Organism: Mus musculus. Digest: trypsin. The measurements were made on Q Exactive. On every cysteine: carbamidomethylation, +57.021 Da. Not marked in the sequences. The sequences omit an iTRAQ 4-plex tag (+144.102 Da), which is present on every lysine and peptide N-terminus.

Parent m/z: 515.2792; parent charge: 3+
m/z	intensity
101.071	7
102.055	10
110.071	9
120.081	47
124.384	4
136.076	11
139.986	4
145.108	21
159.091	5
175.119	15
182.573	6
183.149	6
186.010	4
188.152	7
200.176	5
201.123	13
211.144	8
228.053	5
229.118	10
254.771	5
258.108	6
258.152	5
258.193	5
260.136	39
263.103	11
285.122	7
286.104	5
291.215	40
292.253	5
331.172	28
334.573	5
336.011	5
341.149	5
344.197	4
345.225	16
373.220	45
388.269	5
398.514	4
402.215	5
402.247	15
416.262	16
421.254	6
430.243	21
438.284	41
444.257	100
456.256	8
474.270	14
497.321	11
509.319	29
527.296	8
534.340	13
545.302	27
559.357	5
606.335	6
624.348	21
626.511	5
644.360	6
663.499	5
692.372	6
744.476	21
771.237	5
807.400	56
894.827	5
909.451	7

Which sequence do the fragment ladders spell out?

Since the precursor at m/z 515.2792 has charge 3+, its neutral mass is 1542.816 Da.

y ladder from the C-terminus, baseline water + proton = 19.018:
y1 291.215: +272.197 = K(+144.10)
y2 438.284: +147.069 = F
y3 509.319: +71.035 = A
y4 624.348: +115.029 = D
From: last y ion; to: whole peptide (MH+); difference: 919.48 = a stretch of undetermined residues

b series, reading in from the N-terminus, initial value a proton (1.007):
b1 258.193: +257.186 = L/I with the terminal +144.10
b2 373.220: +115.027 = D
b3 474.270: +101.050 = T
b4 545.302: +71.032 = A
b5 692.372: +147.070 = F
b6 807.400: +115.028 = D

From b 807.400, y 624.348 and the neutral mass: 113.08 = L/I

Spectrum assigned to LDTAFDLDAFK (calc. 1542.817 Da). The ladders do not distinguish L from I.

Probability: 0.99
Annotation: 291.215 is y_1, 438.284 is y_2, 509.319 is y_3, 624.348 is y_4, 258.193 is b_1, 373.220 is b_2, 474.270 is b_3, 545.302 is b_4, 692.372 is b_5, 807.400 is b_6, 421.254 is y_2-NH3, 606.335 is y_4-H2O, 456.256 is b_3-H2O, 527.296 is b_4-H2O, 345.225 is a_2, 201.123 is DL-CO internal, 229.118 is DL internal, 263.103 is FD internal, 120.081 is Imm-F, 145.108 is cleaved tag